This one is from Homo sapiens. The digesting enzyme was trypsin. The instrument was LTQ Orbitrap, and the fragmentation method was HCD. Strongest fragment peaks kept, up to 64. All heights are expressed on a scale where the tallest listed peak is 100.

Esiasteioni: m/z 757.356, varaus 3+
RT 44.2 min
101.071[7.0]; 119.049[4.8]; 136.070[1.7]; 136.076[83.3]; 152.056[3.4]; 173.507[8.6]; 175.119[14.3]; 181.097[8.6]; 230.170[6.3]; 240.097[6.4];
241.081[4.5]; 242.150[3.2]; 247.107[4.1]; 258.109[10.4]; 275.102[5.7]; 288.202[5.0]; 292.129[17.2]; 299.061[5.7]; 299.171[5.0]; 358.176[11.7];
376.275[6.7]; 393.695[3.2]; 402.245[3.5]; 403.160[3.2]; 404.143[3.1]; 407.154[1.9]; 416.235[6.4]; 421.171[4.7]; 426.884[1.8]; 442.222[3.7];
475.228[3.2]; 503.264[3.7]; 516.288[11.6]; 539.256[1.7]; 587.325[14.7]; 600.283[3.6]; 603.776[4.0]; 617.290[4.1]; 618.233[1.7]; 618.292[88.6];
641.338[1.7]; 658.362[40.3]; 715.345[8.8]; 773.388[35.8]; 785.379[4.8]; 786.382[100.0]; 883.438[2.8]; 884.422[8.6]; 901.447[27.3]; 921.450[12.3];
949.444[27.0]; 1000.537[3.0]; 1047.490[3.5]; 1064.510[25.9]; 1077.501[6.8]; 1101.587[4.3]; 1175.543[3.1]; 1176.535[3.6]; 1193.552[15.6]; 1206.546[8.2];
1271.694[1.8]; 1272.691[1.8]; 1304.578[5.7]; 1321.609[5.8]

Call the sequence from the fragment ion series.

With a charge of 3+, the precursor at m/z 757.356 amounts to 2269.046 Da as a neutral molecule.

For the y series, read from the C-terminus and start from water plus a proton (19.018):
y1 175.119: +156.101 = R
y2 288.202: +113.083 = L/I
y3 402.245: +114.043 = N
y4 516.288: +114.043 = N
y5 587.325: +71.037 = A
y6 658.362: +71.037 = A
y7 773.388: +115.026 = D
y8 901.447: +128.059 = Q
y9 1064.510: +163.063 = Y
y10 1193.552: +129.042 = tentatively E
y11 1321.609: +128.057 = Q
Gap between the last y ion and the whole peptide (MH+): 948.44 = a gap (residues unknown)

The b-ion series, read from the N-terminus, with a start of 1.007 (one proton):
b 416.235: +415.228 = a gap that could be W, or A + D, or E + G, after taking off the terminal +229.16
b 503.264: +87.029 = S
b 618.292: +115.028 = D
b 715.345: +97.053 = P
b 786.382: +71.037 = A
b 949.444: +163.062 = Y
b 1077.501: +128.057 = Q
b 1206.546: +129.045 = tentatively E

Partial sequence: [415.228]SDPAYQ[129.045]YQDAANNLR. I and L are not distinguished.

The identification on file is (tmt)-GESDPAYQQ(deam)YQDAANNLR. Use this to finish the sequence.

Gap 415.228 -> (tmt)-GE (415.227)
Gap 129.045 -> Q(deam) (129.043)
Calculated mass 2269.045 Da; observed 2269.046 Da.

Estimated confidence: 99%
Peak identities: [(786.382, "b6"), (618.292, "b4"), (136.076, "Y immonium"), (658.362, "y6"), (773.388, "y7"), (901.447, "y8"), (949.444, "b7"), (1064.510, "y9"), (292.129, "internal YQ"), (1193.552, "y10"), (587.325, "y5"), (175.119, "y1"), (921.450, "a7"), (516.288, "y4"), (258.109, "internal QQ(deam)"), (715.345, "b5"), (884.422, "y8-17"), (1206.546, "b9"), (101.071, "Q immonium"), (1077.501, "b8"), (416.235, "b2"), (230.170, "tag ion"), (1321.609, "y11"), (1304.578, "y11-17"), (288.202, "y2"), (421.171, "internal YQQ(deam)"), (503.264, "b3"), (442.222, "y8-18^2+"), (1176.535, "y10-17"), (600.283, "b4-18"), (402.245, "y3"), (1047.490, "y9-17"), (1175.543, "y10-18"), (883.438, "y8-18"), (407.154, "internal YQD"), (641.338, "y6-17")]